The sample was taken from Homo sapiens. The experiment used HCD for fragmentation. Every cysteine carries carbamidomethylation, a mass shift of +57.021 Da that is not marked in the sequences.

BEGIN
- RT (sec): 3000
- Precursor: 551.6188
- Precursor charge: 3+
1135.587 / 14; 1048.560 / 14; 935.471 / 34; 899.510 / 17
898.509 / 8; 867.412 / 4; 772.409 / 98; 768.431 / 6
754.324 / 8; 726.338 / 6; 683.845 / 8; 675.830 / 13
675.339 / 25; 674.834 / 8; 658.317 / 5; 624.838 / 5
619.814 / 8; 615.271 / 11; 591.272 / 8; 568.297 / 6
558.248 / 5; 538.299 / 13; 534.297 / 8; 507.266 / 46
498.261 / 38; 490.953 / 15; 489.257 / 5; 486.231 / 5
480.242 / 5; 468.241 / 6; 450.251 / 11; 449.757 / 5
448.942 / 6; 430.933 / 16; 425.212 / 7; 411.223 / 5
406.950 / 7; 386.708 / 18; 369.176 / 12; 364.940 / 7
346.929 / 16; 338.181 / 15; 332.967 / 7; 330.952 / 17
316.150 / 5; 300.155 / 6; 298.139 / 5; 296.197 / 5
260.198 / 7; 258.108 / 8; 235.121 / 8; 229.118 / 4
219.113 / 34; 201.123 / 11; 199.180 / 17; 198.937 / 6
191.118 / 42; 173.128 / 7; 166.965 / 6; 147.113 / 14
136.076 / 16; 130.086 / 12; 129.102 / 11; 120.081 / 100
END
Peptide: FAADLSLYPHLYSR (very high, 99%)
Mods: none; Theoretical neutral mass: 1651.8358 Da; Precursor error: -0.8 ppm
Annotated peaks: 120.081 immonium F | 136.076 immonium Y | 173.128 int(LS-CO) | 191.118 a2 | 201.123 int(LS) | 219.113 b2 | 229.118 int(DL) | 235.121 int(PH) | 258.108 int(AAD) | 298.139 int(DLS-H2O) | 300.155 int(ADL) | 316.150 int(DLS) | 338.181 y5(2+) | 386.708 y6(2+) | 425.212 y3 | 468.241 y7(2+) | 538.299 y4 | 568.297 y9(2+) | 624.838 y10(2+) | 772.409 y6 | 935.471 y7 | 1048.560 y8 | 1135.587 y9